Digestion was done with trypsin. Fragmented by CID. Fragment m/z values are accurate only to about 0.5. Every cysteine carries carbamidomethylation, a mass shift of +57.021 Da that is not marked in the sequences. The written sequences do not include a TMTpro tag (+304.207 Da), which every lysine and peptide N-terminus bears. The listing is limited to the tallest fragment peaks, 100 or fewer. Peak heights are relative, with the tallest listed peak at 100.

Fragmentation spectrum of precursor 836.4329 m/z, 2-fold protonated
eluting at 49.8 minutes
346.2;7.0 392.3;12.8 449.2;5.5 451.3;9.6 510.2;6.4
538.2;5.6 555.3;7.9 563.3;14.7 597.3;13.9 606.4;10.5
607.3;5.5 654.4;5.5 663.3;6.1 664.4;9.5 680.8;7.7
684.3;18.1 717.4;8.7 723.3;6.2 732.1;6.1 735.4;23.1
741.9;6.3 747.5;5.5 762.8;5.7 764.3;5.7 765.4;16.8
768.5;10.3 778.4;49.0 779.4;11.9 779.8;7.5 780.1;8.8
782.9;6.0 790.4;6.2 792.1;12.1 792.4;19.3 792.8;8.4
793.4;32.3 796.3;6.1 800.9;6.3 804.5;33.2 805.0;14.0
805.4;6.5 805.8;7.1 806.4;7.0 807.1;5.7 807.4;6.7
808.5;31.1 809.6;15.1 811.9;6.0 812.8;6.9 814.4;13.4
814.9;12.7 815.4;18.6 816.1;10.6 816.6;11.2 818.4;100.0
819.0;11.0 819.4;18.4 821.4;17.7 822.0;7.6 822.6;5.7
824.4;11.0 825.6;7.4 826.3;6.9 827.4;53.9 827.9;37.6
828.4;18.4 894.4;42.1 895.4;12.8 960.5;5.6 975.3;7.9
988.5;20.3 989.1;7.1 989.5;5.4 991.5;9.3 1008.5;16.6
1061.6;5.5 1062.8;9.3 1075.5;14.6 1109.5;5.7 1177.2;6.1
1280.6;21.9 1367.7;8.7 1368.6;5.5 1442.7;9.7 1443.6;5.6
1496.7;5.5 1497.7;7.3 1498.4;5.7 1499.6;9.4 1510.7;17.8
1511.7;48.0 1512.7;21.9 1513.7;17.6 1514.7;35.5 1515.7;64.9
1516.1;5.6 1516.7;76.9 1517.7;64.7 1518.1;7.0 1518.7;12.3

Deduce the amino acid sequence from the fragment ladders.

The neutral mass of the precursor (m/z 836.4329, 2+) is 1670.851 Da.

y ladder from the C-terminus, baseline water + proton = 19.018:
y 510.2: +491.2 = residues not identified by this step
y 597.3: +87.1 = S
y 684.3: +87.0 = S
y 894.4: +210.1 = a mass that would fit L/I + P
y 1008.5: +114.1 = N
y 1109.5: +101.0 = T
y 1280.6: +171.1 = a mass that would fit G + N
Interval from the last y ion to the full peptide (MH+): 391.3 = S with the terminal +304.21

Take a proton (1.007) as the start and read the b series from the N-terminus:
b1 392.3: +391.3 = S with the terminal +304.21
b2 449.2: +56.9 = G
b3 563.3: +114.1 = N
b4 664.4: +101.1 = T
b5 778.4: +114.0 = N
b7 988.5: +210.1 = a mass that would fit L/I + P
b8 1075.5: +87.0 = S
b 1497.7: +422.2 = residues not identified by this step
Last b ion to MH+ minus water: 156.1 = R

Between the cleavages of b 1497.7 and y 510.2, by the precursor mass: 335.0 = residues not identified by this step

The steps fix SGNTN[210.1 Da]SS[335.0 Da]R, where a mass stands for residues that they leave open.

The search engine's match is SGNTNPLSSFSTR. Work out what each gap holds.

- PL: calculated 210.137, observed 210.1
- FST: calculated 335.148, observed 335.0
Total: 1670.855 Da calculated, 1670.851 Da from the precursor.

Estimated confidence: 0.99
Matched peaks: 346.2 (y3-NH3+) | 392.3 (b1+) | 449.2 (b2+) | 510.2 (y4+) | 555.3 (y10++) | 563.3 (b3+) | 597.3 (y5+) | 664.4 (b4+) | 684.3 (y6+) | 778.4 (b5+) | 827.4 (precursor-H2O++) | 894.4 (y8+) | 895.4 (y8+ iso1) | 960.5 (a7+) | 988.5 (b7+) | 991.5 (y9-NH3+) | 1008.5 (y9+) | 1075.5 (b8+) | 1109.5 (y10+) | 1280.6 (y12+) | 1497.7 (b12+)